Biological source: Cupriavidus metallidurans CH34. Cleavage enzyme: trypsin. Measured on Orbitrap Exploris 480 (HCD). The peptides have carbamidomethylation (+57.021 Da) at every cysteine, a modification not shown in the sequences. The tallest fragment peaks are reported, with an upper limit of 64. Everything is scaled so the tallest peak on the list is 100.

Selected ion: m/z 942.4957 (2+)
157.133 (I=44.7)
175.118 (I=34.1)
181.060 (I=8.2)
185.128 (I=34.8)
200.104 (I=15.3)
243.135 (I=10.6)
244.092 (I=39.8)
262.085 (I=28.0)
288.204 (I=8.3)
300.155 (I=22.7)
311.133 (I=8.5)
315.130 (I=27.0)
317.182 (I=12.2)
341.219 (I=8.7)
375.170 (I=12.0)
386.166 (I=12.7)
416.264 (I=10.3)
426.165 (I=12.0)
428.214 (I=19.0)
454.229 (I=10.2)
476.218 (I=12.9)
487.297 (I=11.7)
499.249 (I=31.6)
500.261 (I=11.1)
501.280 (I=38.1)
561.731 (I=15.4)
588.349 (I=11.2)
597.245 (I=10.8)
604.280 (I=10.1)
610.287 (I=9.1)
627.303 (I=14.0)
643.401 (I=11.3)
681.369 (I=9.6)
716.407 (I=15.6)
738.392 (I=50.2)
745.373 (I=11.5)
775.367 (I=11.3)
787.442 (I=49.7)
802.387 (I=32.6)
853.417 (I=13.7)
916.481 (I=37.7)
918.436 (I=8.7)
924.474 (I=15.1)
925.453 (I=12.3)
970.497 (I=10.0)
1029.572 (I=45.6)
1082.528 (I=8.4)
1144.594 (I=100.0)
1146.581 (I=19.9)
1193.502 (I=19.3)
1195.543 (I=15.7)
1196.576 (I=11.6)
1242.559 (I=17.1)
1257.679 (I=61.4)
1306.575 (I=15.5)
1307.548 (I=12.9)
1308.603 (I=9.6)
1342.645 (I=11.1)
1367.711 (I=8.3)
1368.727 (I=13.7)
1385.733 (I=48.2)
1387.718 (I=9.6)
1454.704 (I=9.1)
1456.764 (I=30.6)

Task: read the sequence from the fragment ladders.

With a charge of 2+, the precursor at m/z 942.4957 amounts to 1882.977 Da as a neutral molecule.

Here is the y series, read from the C-terminus and starting from water plus a proton (19.018):
y1 175.118: +156.100 = R
y2 288.204: +113.086 = L/I
y3 416.264: +128.060 = Q
y4 487.297: +71.033 = A
y5 588.349: +101.052 = T
y6 716.407: +128.058 = Q
y7 787.442: +71.035 = A
y8 916.481: +129.039 = E
y9 1029.572: +113.091 = L/I
y10 1144.594: +115.022 = D
y11 1257.679: +113.085 = L/I
y12 1385.733: +128.054 = Q
y13 1456.764: +71.031 = A
Last y -> MH+ (whole peptide): 427.22 = unidentified residues

Starting from a proton (1.007), the b series reads from the N-terminus:
b2 185.128: +184.121 = tentatively A + L/I, order unknown
b3 300.155: +115.027 = D
b4 428.214: +128.059 = Q
b5 499.249: +71.035 = A
b6 627.303: +128.054 = Q

That gives [184.121 Da]DQAQLDLEAQTAQLR; these steps do not settle the rest. Read L as L or I.

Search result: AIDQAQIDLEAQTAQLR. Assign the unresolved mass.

184.121 Da is AI, whose residues add up to 184.121.
The peptide's calculated mass is 1882.975 Da.

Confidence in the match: 99%
Peak assignments: {"y10": 1144.594, "y11": 1257.679, "y7": 787.442, "y12": 1385.733, "y9": 1029.572, "a2": 157.133, "DQ internal": 244.092, "y8": 916.481, "b2": 185.128, "y1": 175.118, "b5": 499.249, "y13": 1456.764, "DQA internal": 315.130, "b3": 300.155, "b4": 428.214, "y6": 716.407, "QA internal": 200.104, "b6": 627.303, "y12-17": 1368.727, "y4": 487.297, "y5": 588.349, "LE internal": 243.135, "y3": 416.264, "b6-17": 610.287, "y12-18": 1367.711, "y2": 288.204}